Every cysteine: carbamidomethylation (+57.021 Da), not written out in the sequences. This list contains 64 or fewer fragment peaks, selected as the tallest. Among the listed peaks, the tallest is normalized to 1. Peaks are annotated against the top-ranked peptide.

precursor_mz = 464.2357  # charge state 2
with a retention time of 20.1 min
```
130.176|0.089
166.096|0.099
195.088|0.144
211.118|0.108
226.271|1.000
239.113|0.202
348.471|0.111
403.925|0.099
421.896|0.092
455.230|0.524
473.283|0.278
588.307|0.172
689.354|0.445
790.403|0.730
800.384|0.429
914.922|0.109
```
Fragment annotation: a2 = 211.118, b2 = 239.113, parent-H2O^2 = 455.230, y5 = 473.283, y6 = 588.307, y7 = 689.354, y8 = 790.403
Candidate peptides:
1. HTTDAGLGR, probability 99%
Modified residues: none; Chemical formula: C37H62N14O14; Calculated mass: 926.4570 Da; Error: -0.2 ppm; Share of listed intensity explained: 53%; Neutral mass: 926.457 Da

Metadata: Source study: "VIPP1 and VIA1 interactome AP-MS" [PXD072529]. Species in the dataset: Synechocystis sp. PCC 6803 and Chlamydomonas reinhardtii. Recorded for this sample: extract: co-immunoprecipitation eluate, in-gel trypsin digest. Protease for the digest: trypsin. The spectra were recorded with HCD fragmentation.